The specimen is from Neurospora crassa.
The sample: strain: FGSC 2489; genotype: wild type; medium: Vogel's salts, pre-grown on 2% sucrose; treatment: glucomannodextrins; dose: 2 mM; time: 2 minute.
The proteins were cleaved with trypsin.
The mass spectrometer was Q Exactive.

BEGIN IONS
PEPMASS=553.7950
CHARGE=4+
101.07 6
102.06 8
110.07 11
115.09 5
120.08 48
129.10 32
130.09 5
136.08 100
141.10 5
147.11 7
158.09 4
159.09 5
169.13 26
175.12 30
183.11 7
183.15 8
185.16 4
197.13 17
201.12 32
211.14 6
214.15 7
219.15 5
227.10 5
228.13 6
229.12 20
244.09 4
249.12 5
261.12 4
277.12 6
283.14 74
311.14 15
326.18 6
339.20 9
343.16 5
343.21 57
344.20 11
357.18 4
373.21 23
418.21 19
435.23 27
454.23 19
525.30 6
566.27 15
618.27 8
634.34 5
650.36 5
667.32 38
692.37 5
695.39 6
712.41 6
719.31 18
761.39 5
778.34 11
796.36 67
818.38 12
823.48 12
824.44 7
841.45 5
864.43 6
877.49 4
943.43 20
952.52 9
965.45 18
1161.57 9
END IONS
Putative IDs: {"VEAERPGALKPVFVTC(cam)DPAR": "90%"}
Modified residues: carbamidomethylation on C16
Formula: C97H158N28O29S
Share of listed intensity explained: 28%
Backbone bonds with an ion: 8 of 19
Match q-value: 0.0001
Protein match: Sco1 (NCU03177, Q7SEV5)
Protein positions: 165-184
Precursor neutral mass: 2211.151 Da
Explained peaks: 102.06 (immonium E), 120.08 (immonium F), 158.09 (y(1)-NH3), 175.12 (y(1)), 201.12 (a(2)), 229.12 (b(2)), 326.18 (y(3)-NH3), 339.20 (int PGAL), 343.21 (y(3)), 618.27 (y(5)), 719.31 (y(6)), 818.38 (y(7)), 965.45 (y(8)), 1161.57 (y(10))